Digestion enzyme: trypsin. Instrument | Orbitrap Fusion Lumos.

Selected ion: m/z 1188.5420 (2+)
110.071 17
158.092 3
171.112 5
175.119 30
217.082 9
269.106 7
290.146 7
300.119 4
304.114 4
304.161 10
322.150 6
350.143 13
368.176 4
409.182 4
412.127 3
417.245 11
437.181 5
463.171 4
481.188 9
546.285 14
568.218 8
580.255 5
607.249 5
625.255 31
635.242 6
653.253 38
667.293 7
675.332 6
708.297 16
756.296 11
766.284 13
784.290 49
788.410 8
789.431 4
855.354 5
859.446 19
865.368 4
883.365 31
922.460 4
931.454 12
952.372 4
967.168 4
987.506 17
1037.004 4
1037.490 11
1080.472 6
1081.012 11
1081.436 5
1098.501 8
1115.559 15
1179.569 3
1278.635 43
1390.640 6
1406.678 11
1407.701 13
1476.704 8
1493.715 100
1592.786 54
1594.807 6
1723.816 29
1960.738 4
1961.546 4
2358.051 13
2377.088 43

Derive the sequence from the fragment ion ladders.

For precursor m/z 1188.5420 and charge 2+: neutral mass 2375.069 Da.

y series, read from the C-terminus, beginning at water plus a proton (19.018):
y1 175.119: +156.101 = R
y2 304.161: +129.042 = E
y3 417.245: +113.084 = L/I
y4 546.285: +129.040 = E
y5 675.332: +129.047 = E
y6 788.410: +113.078 = L/I
y7 859.446: +71.036 = A
y8 987.506: +128.060 = Q
y9 1115.559: +128.053 = Q
y10 1278.635: +163.076 = Y
y11 1406.678: +128.043 = Q
y12 1493.715: +87.037 = S
y13 1592.786: +99.071 = V
y14 1723.816: +131.030 = M
Remainder from the last y ion to MH+: 652.26 = a gap, not read here

Series: b; read from: N-terminus; start: a proton (1.007):
b2 217.082: +216.075 = a mass that would fit D + T, or E + S
b3 304.114: +87.032 = S
b(n) 653.253: +349.139 = a mass that would fit W + Y
b(n) 784.290: +131.037 = M
b(n) 883.365: +99.075 = V

From these steps alone: <gap 216.075>S<gap 349.139>MVSQYQQALEELER. Mass does not tell L from I, so L stands for either.

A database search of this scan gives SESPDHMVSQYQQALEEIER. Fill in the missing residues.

SE weighs 216.075, for the gap of 216.075.
PDH weighs 349.139, for the gap of 349.139.
Total: 2375.070 Da calculated, 2375.069 Da from the precursor.

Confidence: firm
Fragment assignments: y1 = 175.119, y2 = 304.161, y3 = 417.245, y4 = 546.285, y5 = 675.332, y6 = 788.410, y7 = 859.446, y8 = 987.506, y9 = 1115.559, y10 = 1278.635, y11 = 1406.678, y12 = 1493.715, y13 = 1592.786, y14 = 1723.816, y17^2+ = 1037.004, b2 = 217.082, b3 = 304.114, b6 = 653.253, b7 = 784.290, b8 = 883.365, y1-NH3 = 158.092, y12-NH3 = 1476.704, b6-H2O = 635.242, b7-H2O = 766.284, b9-H2O = 952.372, b10-NH3 = 1081.436, a6 = 625.255, a7 = 756.296, internal HM = 269.106, internal SPD = 300.119, internal PDH = 350.143, internal HMV = 368.176, internal PDHM = 481.188, internal PDHMV = 580.255, imm. H = 110.071